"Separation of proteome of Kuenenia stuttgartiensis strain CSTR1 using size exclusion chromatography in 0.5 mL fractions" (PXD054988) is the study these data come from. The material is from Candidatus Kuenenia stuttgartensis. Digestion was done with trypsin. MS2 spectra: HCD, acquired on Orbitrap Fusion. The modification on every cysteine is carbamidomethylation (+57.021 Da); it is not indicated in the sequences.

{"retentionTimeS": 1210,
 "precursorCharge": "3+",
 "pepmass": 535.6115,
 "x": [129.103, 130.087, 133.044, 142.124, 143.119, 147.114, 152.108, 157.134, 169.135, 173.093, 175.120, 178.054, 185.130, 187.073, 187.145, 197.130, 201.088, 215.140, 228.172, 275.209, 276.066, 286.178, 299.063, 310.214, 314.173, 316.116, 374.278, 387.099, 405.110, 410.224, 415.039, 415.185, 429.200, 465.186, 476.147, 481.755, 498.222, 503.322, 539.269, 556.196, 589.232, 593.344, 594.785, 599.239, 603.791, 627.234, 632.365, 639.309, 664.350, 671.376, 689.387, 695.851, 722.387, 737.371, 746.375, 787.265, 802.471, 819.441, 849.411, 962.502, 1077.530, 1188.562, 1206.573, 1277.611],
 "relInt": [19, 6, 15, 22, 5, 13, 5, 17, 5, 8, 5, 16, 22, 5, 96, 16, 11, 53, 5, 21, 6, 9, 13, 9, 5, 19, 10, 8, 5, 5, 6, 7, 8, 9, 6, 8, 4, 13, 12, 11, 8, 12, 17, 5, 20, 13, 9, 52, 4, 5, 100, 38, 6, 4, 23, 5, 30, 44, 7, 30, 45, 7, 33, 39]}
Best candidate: ITLAEDCIGEEVKK (almost certain, 99%)
PTMs: only the fixed ones | Chemical formula: C68H117N17O25S | Calculated mass: 1603.8127 Da | Explained intensity: 81% | Cleavages seen: 13 of 13 | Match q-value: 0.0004 | Organism: Kuenenia stuttgartiensis | Order not fixed by the main ion series: none
Fragment ions: y1-H2O at 129.103 | y1-NH3 at 130.087 | imm. C(cam) at 133.044 | y1 at 147.114 | int LA-CO at 157.134 | int AE-CO at 173.093 | int LA at 185.130 | int GE at 187.073 | a2 at 187.145 | b2-H2O at 197.130 | int AE at 201.088 | b2 at 215.140 | int VK at 228.172 | y2 at 275.209 | int DC at 276.066 | int TLA at 286.178 | b3-H2O at 310.214 | int LAE at 314.173 | int AED at 316.116 | y3 at 374.278 | int EDC-H2O at 387.099 | int EDC at 405.110 | int GEEV at 415.185 | int LAED at 429.200 | int AEDC at 476.147 | y8++ at 481.755 | y4 at 503.322 | y9++ at 539.269 | y10-H2O++ at 594.785 | y10++ at 603.791 | y5 at 632.365 | y11++ at 639.309 | y6-H2O at 671.376 | y6 at 689.387 | y12++ at 695.851 | y13-H2O++ at 737.371 | y13++ at 746.375 | y7 at 802.471 | y8 at 962.502 | y9 at 1077.530 | y10-H2O at 1188.562 | y10 at 1206.573 | y11 at 1277.611